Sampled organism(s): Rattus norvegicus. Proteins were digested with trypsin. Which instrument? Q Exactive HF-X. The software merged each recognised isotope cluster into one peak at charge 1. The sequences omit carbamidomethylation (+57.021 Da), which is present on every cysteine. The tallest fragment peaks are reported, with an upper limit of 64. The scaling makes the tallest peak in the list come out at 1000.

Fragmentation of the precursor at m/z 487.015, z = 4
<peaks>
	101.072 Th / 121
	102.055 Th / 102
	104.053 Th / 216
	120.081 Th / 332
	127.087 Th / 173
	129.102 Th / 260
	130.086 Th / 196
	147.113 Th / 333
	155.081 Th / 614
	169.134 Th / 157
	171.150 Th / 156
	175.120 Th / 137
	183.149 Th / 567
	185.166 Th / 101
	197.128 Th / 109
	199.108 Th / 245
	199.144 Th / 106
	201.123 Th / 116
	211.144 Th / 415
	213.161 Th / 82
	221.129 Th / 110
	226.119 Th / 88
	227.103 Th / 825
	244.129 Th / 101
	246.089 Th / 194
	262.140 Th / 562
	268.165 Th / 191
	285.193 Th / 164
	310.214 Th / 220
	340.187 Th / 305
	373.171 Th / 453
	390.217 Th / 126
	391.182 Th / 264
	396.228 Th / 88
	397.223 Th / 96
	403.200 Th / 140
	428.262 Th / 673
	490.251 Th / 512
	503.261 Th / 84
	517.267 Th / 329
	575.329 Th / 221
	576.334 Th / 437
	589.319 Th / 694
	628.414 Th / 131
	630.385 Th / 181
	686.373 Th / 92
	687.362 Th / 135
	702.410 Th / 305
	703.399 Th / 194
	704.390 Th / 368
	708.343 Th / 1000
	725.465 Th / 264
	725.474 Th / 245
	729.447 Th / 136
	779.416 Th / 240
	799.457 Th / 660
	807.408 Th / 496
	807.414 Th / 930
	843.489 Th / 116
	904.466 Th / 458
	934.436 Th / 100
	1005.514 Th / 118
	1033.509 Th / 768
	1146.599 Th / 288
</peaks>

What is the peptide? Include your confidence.
GHRVEEVPELPLVVEDK
Est. probability: 99%

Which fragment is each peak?
147.113 = y1, 262.140 = y2, 391.182 = y3, 490.251 = y4, 589.319 = y5, 702.410 = y6, 799.457 = y7, 708.343 = b6, 807.408 = b7, 904.466 = b8, 1033.509 = b9, 1146.599 = b10, 129.102 = y1-H2O, 130.086 = y1-NH3, 244.129 = y2-H2O, 373.171 = y3-H2O, 779.416 = a7, 1005.514 = a9, 310.214 = PLV internal, 340.187 = PEL internal, 102.055 = Imm-E

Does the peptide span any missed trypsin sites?
1 altogether: after R3.

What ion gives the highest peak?
Peak at m/z 708.343, assigned b6: the first 6 residues (GHRVEE), charge 1+.

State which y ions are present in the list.
y1, y2, y3, y4, y5, y6 and y7.